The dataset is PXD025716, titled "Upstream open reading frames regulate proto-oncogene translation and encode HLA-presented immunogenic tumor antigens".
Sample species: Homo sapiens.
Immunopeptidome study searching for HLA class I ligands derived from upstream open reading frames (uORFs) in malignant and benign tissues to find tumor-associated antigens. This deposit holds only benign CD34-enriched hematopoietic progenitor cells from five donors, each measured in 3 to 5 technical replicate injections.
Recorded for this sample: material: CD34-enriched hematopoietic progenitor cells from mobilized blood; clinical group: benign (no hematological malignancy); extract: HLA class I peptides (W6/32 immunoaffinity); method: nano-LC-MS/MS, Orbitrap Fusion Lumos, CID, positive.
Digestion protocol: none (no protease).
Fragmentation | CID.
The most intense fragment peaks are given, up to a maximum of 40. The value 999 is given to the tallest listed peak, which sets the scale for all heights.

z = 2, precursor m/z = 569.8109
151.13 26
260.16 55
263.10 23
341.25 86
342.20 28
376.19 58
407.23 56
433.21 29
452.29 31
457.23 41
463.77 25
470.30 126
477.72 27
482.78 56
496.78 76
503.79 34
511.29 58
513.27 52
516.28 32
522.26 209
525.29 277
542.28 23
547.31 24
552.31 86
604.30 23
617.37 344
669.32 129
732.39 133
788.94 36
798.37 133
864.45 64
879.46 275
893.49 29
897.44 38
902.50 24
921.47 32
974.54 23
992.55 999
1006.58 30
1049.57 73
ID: KLVEFDFLGA (firm)
Mass error: +0.2 ppm
Matched intensity: 82%
Backbone bonds with an ion: 8 of 9
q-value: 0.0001
Protein match: Transforming acidic coiled-coil-containing protein 3 (TACC3, Q9Y6A5)
Protein positions: 599-608
Measured neutral mass: 1137.607 Da
Assignments:
ion	m/z
y3	260.16
internal-FD	263.10
b3	341.25
internal-LVE	342.20
internal-VEF	376.19
y4	407.23
internal-DFLG	433.21
b4-H2O	452.29
b4	470.30
b8²⁺	496.78
b9-H2O²⁺	516.28
y5	522.26
b9²⁺	525.29
b5	617.37
y6	669.32
b6	732.39
y7	798.37
b7	879.46
y8	897.44
b8-H2O	974.54
b8	992.55
b9	1049.57